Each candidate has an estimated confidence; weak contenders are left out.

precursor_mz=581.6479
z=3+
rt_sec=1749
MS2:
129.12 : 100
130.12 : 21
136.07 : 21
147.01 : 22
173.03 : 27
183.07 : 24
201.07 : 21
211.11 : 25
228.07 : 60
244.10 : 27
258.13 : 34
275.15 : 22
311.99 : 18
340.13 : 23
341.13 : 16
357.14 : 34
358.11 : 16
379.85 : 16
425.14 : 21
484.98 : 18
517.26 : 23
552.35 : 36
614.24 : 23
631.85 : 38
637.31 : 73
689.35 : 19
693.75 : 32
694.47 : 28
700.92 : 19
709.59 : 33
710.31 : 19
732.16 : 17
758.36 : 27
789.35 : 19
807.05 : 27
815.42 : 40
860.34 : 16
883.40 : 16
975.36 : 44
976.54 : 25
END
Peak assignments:
- 147.01: y1
- 275.15: y2
- 517.26: y4
- 860.34: y8
- 975.36: y9
- 552.35: y10(2+)
- 637.31: y12(2+)
- 693.75: y13(2+)
- 758.36: y14(2+)
- 815.42: y15(2+)
- 228.07: b2
- 357.14: b3
- 883.40: b8
- 614.24: b12(2+)
- 129.12: y1-H2O
- 258.13: y2-NH3
- 211.11: b2-NH3
- 340.13: b3-NH3
- 976.54: y9 13C
Ranking:
1. LNELGLKDGAQSEIQK (0.80)
2. LNELGLKDAAQSDIQK (0.15)
More than one peptide fits the precursor and some of the fragments.

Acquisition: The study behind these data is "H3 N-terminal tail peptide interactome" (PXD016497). The sample material stems from Xenopus laevis. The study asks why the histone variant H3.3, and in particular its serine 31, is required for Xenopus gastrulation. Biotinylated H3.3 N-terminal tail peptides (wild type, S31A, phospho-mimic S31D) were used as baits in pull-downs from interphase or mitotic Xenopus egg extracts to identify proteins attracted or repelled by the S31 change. Sample conditions: material: egg extract; extract: biotinylated H3.3 N-terminal tail peptide pull-down, streptavidin beads. Enzyme used for proteolysis: trypsin. MS2 spectra: HCD, acquired on Orbitrap Fusion. Low-resolution MS/MS; allow 0.5 m/z on fragment masses.